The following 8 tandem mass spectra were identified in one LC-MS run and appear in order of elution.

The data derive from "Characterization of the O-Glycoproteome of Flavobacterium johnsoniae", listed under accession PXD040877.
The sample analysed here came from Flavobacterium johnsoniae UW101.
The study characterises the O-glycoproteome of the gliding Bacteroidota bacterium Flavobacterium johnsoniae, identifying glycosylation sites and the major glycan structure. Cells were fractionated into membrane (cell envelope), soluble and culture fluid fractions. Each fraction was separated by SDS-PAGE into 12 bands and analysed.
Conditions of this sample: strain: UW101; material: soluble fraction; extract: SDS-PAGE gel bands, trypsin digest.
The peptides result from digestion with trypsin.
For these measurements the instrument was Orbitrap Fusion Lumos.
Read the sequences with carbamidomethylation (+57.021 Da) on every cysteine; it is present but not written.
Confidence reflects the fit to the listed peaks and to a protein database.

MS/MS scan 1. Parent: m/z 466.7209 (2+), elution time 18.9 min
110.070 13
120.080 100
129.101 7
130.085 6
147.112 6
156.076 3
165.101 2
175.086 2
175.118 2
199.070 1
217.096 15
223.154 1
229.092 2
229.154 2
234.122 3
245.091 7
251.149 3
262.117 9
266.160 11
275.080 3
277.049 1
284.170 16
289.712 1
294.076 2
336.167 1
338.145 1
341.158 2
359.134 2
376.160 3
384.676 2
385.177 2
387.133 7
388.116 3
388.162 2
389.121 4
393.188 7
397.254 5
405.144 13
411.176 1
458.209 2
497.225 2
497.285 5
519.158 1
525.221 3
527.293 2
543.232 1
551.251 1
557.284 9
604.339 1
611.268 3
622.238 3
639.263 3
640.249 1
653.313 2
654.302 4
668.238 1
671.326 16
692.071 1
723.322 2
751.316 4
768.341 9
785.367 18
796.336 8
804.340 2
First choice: FNNCLHK
Assignment confidence: 99%
Calculated monoisotopic mass: 931.4334 Da
Intensity explained: 73%
Protein match: Small ribosomal subunit biogenesis GTPase RsgA (rsgA, A5FML2)
Location: 267-273
Observed mass: 931.427 Da
Annotated peaks: y1 = 147.112 | y2 = 284.170 | y3 = 397.254 | y4 = 557.284 | y5 = 671.326 | y5^2 = 336.167 | y6 = 785.367 | y6^2 = 393.188 | b2 = 262.117 | b3 = 376.160 | y1-18 = 129.101 | y1-17 = 130.085 | y2-18 = 266.160 | y5-17 = 654.302 | y6-17 = 768.341 | y6-17^2 = 384.676 | b2-17 = 245.091 | b3-17 = 359.134 | b4-17 = 519.158 | a2 = 234.122 | precursor-17^2 = 458.209 | int LH-28 = 223.154 | int NN = 229.092 | int LH = 251.149 | int NC = 275.080 | int NCL = 388.162 | int NNC = 389.121 | int CLH = 411.176 | int NCLH = 525.221 | H immonium = 110.070 | F immonium = 120.080

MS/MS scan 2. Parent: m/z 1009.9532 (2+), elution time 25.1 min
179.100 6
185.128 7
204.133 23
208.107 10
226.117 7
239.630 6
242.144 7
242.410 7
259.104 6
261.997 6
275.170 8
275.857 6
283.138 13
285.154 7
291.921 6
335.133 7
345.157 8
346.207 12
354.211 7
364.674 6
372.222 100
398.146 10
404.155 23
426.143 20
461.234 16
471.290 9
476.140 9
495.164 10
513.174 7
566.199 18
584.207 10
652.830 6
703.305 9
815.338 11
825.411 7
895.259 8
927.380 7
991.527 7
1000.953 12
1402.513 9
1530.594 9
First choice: QPGCSACLAMNDDKVPAGK
Assignment confidence: 90%
Calculated monoisotopic mass: 2017.9020 Da
Intensity explained: 60%
Protein match: 3-isopropylmalate dehydratase large subunit (leuC, A5FKC6)
Location: 402-420
Observed mass: 2017.892 Da
Annotated peaks: y2 = 204.133 | y3 = 275.170 | y4 = 372.222 | y5 = 471.290 | b2 = 226.117 | b3 = 283.138 | y4-18 = 354.211 | b2-18 = 208.107 | b4-17 = 426.143 | b5-17 = 513.174 | b6-17 = 584.207 | b9-18 = 927.380 | b13-18 = 1402.513 | b14-18 = 1530.594 | b15-18^2 = 815.338 | precursor-18^2 = 1000.953 | int LA = 185.128 | int ACL = 345.157 | int MNDD = 476.140

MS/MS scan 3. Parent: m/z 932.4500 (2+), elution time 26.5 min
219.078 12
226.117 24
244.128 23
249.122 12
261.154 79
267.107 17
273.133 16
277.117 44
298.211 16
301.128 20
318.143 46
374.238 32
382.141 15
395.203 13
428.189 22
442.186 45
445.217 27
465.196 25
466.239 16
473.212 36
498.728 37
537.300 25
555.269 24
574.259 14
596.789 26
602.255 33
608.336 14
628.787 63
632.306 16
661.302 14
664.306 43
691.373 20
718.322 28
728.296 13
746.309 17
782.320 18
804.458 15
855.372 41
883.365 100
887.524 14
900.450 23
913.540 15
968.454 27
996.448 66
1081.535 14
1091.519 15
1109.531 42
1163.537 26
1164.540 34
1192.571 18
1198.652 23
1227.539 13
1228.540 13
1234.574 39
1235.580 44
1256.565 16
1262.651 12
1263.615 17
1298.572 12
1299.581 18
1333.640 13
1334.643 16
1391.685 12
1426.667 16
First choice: TAYHESGHIIM[+15.9949]AYLNK
Assignment confidence: 99%
Calculated monoisotopic mass: 1862.8985 Da
Intensity explained: 68%
Protein match: Peptidase M41 domain-containing protein (Fjoh_2304, A5FHI3)
Location: 8-23
Observed mass: 1862.885 Da
Annotated peaks: y2 = 261.154 | y3 = 374.238 | y4 = 537.300 | y5 = 608.336 | y11 = 1262.651 | y12 = 1391.685 | b4 = 473.212 | b5 = 602.255 | b7 = 746.309 | b8 = 883.365 | b8^2 = 442.186 | b9 = 996.448 | b9^2 = 498.728 | b10 = 1109.531 | b10^2 = 555.269 | b11 = 1256.565 | b11^2 = 628.787 | b12^2 = 664.306 | y2-17 = 244.128 | y6-64 = 691.373 | y7-64 = 804.458 | y11-64 = 1198.652 | b3-18 = 318.143 | b7-18 = 728.296 | b10-18 = 1091.519 | b11-64 = 1192.571 | b13-64 = 1426.667 | a4 = 445.217 | a5 = 574.259 | a8 = 855.372 | a9 = 968.454 | a10 = 1081.535 | precursor-64^2 = 900.450 | int M[+15.9949]A = 219.078 | int HE = 267.107 | int YH-28 = 273.133 | int YH = 301.128 | int M[+15.9949]AY = 382.141 | int SGHI = 395.203

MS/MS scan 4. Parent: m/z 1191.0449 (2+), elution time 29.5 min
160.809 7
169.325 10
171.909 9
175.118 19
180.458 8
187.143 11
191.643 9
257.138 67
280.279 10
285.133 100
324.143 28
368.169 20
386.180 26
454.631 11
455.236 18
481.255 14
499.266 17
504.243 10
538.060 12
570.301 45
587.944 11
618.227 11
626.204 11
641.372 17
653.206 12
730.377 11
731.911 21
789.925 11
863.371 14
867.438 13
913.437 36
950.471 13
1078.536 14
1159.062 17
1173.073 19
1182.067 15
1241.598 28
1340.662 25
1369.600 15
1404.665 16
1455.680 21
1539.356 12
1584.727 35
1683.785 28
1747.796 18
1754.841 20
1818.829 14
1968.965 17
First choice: HFTIAVEDVYQM[+15.9949]HNTSAVM[+15.9949]R
Assignment confidence: 90%
Calculated monoisotopic mass: 2380.0940 Da
Intensity explained: 46%
Protein match: tRNA (guanosine(18)-2'-O)-methyltransferase (trmH, A5F9W1)
Location: 32-51
Observed mass: 2380.075 Da
Annotated peaks: y1 = 175.118 | y11 = 1369.600 | b2 = 285.133 | b3 = 386.180 | b4 = 499.266 | b5 = 570.301 | b8 = 913.437 | y7-64 = 730.377 | y8-64 = 867.438 | y12-64 = 1404.665 | y15-64 = 1747.796 | y16-64 = 1818.829 | b3-18 = 368.169 | b4-18 = 481.255 | a2 = 257.138

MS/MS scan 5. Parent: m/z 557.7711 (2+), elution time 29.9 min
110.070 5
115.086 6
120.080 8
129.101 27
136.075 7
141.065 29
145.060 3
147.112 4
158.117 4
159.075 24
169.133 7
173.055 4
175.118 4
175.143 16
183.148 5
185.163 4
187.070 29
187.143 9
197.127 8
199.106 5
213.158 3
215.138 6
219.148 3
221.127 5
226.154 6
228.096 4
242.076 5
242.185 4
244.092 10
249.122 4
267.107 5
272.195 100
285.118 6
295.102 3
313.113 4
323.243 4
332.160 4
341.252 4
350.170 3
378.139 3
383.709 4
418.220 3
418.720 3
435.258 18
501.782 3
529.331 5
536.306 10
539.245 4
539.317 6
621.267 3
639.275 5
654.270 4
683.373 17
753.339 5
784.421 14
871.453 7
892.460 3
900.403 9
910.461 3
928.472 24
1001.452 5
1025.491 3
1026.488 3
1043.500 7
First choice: ITFVDNYDK
Assignment confidence: 90%
Calculated monoisotopic mass: 1113.5342 Da
Intensity explained: 17%
Protein match: Antitoxin component YwqK of the YwqJK toxin-antitoxin module (Fjoh_1446, A5FJZ3)
Location: 189-197
Observed mass: 1113.528 Da
Annotated peaks: y1 = 147.112 | y4 = 539.245 | y5 = 654.270 | y6 = 753.339 | y7 = 900.403 | y8 = 1001.452 | b2 = 215.138 | y1-18 = 129.101 | b2-18 = 197.127 | a2 = 187.143 | F immonium = 120.080 | Y immonium = 136.075

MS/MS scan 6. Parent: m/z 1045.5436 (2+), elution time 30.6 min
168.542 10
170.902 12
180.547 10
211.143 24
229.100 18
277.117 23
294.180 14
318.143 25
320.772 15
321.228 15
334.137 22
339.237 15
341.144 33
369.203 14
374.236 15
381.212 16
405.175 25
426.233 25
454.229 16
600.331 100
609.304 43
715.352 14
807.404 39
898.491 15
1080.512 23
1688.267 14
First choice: KPLVSTSANISGQPTPMSFK
Assignment confidence: 90%
Calculated monoisotopic mass: 2089.0878 Da
Intensity explained: 26%
Protein match: L-threonylcarbamoyladenylate synthase (Fjoh_2512, A5FGX4)
Location: 128-147
Observed mass: 2089.073 Da
Annotated peaks: y2 = 294.180 | y3 = 381.212 | y5 = 609.304 | y7 = 807.404 | b3 = 339.237 | b9 = 898.491 | b3-18 = 321.228

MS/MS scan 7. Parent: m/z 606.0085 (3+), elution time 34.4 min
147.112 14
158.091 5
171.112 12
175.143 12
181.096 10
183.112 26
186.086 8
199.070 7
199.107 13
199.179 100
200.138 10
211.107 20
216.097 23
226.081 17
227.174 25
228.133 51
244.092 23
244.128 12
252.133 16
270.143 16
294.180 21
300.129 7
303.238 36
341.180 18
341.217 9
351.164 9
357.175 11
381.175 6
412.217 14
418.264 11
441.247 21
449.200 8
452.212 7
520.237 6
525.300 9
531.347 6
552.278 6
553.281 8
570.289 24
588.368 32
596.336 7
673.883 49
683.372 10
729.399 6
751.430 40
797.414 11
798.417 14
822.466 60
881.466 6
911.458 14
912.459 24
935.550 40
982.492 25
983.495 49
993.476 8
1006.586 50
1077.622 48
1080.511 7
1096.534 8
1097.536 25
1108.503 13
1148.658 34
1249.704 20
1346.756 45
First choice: NIIERHEILRTFFK
Assignment confidence: 85%
Calculated monoisotopic mass: 1815.0155 Da
Intensity explained: 19%
Protein match: Nonribosomal peptide synthetase (Fjoh_2093, A5FI53)
Location: 684-697
Observed mass: 1815.004 Da
Annotated peaks: y1 = 147.112 | y2 = 294.180 | y3 = 441.247 | y10 = 1346.756 | y10^2 = 673.883 | b2 = 228.133 | b3 = 341.217 | y11-18^2 = 729.399 | b2-17 = 211.107 | a2 = 200.138
Probably mixed in: LNANNIEFFK, 2+, precursor 605.31. Ions: y4 = 570.289 | y5 = 683.372 | y6 = 797.414 | y7 = 911.458 | y8 = 982.492 | y9 = 1096.534

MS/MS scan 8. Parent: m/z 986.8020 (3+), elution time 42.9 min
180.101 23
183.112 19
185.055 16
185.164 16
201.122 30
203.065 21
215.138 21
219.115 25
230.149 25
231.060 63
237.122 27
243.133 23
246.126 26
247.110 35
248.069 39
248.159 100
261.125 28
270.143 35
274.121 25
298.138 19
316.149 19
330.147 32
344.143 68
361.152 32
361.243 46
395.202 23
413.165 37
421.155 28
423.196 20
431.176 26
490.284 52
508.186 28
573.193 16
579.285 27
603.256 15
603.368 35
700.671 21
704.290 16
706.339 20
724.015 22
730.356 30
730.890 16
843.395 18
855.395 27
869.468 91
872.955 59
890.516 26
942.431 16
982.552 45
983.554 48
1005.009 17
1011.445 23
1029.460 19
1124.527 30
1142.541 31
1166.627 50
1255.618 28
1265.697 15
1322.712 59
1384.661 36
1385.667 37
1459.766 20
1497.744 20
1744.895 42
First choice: DDLSCLM[+15.9949]VTYPSTHGVFESSIIEITK
Assignment confidence: 99%
Calculated monoisotopic mass: 2957.4038 Da
Intensity explained: 63%
Protein match: Glycine dehydrogenase (decarboxylating) (gcvP, A5FMT0)
Location: 636-661
Observed mass: 2957.384 Da
Annotated peaks: y2 = 248.159 | y3 = 361.243 | y4 = 490.284 | y5 = 603.368 | y8 = 890.516 | y10 = 1166.627 | y11 = 1265.697 | y12 = 1322.712 | y13 = 1459.766 | y16 = 1744.895 | y16^2 = 872.955 | y18^2 = 1005.009 | b2 = 231.060 | b3 = 344.143 | b4 = 431.176 | b6 = 704.290 | y2-18 = 230.149 | y22-18^2 = 1255.618 | b4-18 = 413.165 | b5-18 = 573.193 | a2 = 203.065 | a3 = 316.149 | int LS-18 = 183.112 | int LS = 201.122 | int IT = 215.138 | int M[+15.9949]V-28 = 219.115 | int IE = 243.133 | int CL-28 = 246.126 | int M[+15.9949]V = 247.110 | int SC = 248.069 | int LM[+15.9949] = 261.125 | int CL = 274.121 | int LSC = 361.152 | int THGV = 395.202 | int CLM[+15.9949] = 421.155 | int PSTH = 423.196 | int SCLM[+15.9949] = 508.186 | int PSTHGV = 579.285